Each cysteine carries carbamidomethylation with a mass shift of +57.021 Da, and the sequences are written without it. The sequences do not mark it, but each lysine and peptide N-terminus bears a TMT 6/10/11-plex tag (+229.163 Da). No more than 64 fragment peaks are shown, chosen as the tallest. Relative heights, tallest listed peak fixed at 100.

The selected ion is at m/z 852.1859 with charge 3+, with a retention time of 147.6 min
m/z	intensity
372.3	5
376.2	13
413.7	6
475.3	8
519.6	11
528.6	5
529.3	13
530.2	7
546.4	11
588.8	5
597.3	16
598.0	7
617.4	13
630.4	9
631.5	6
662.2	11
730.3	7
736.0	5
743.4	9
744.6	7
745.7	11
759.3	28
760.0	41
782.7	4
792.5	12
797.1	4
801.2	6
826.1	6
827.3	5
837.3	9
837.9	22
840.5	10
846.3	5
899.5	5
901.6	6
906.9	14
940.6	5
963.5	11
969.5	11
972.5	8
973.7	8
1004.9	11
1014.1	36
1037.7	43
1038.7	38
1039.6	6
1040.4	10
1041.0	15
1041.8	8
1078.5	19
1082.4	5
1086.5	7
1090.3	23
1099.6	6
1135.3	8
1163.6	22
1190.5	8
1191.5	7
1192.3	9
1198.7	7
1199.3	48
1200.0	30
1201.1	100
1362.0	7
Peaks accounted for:
| m/z | ion |
|---|---|
| 376.2 | y1 |
| 475.3 | y2 |
| 546.4 | y3 |
| 617.4 | y4 |
| 940.6 | y7 |
| 1037.7 | y8 |
| 519.6 | y8(2+) |
| 597.3 | y9(2+) |
| 662.2 | y10(2+) |
| 792.5 | y12(2+) |
| 906.9 | y15(2+) |
| 963.5 | y16(2+) |
| 1014.1 | y17(2+) |
| 1078.5 | y18(2+) |
| 529.3 | b3 |
| 630.4 | b4 |
| 743.4 | b5 |
| 901.6 | b7 |
| 972.5 | b8 |
| 759.3 | b12(2+) |
| 969.5 | b16(2+) |
| 1041.0 | b18(2+) |
| 1090.3 | b19(2+) |
| 372.3 | a2 |
| 1004.9 | b17(2+) or y17-H2O(2+) |
Peptide candidates:
  GLETLTGALFQ[+0.9840]RPPLIAAVK [fairly high]
Mods: deamidation on Q11
Molecular formula: C113[13C]8H202N26[15N]2O31
Calculated mass: 2553.5300 Da
Share of listed intensity explained: 41%
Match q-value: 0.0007
Taxon: Paratrimastix pyriformis
Neutral mass: 2553.536 Da
Stretches of unproven order: G1-L2, T6-G7, L9-F10, P14-I16

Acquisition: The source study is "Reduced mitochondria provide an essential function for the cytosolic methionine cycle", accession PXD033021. The sample comes from Paratrimastix pyriformis. Experimental condition: material: cells; tmt channels: differential centrifugation subcellular fractions (LOPIT). Protease used: trypsin. Instrument: Orbitrap Fusion (fragmentation by CID). The fragment scans are low resolution (about ±0.5 m/z).